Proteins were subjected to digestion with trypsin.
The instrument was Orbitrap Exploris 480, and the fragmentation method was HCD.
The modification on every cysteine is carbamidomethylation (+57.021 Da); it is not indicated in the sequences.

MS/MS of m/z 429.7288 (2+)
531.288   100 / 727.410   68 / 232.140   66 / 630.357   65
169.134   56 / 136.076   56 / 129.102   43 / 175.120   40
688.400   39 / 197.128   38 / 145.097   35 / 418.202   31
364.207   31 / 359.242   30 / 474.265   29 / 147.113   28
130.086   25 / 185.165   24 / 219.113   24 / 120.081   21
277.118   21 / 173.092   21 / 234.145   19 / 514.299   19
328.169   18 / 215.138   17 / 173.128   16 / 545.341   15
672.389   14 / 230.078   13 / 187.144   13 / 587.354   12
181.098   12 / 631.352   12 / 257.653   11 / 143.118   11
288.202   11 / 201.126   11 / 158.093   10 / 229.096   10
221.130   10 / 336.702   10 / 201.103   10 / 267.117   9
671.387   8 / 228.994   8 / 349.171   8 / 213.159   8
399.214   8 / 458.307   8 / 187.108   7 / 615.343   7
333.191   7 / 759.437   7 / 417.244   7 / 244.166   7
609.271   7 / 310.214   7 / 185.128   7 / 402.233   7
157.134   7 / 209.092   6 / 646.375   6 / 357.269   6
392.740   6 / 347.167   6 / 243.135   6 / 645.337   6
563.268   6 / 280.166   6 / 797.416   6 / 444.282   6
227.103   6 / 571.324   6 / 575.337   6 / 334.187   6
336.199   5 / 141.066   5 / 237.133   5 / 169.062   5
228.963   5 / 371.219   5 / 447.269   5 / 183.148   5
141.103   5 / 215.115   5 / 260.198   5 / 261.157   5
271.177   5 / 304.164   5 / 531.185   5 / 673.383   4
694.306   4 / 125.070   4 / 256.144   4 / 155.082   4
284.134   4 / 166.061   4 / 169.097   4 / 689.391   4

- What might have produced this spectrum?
  #1 MPVLADGR (99%)

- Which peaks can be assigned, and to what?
  y1-NH3	158.093
y1	175.120
a2	201.103
y2-NH3	215.115
y2	232.140
internal PVL	310.214
b3	328.169
y3	347.167
y7++	364.207
y4	418.202
y5	531.288
y6	630.357
y7	727.410

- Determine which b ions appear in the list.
  b3.

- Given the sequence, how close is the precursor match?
  Theoretical m/z = 429.7287, thus error = +0.1 ppm.

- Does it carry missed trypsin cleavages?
  There are none.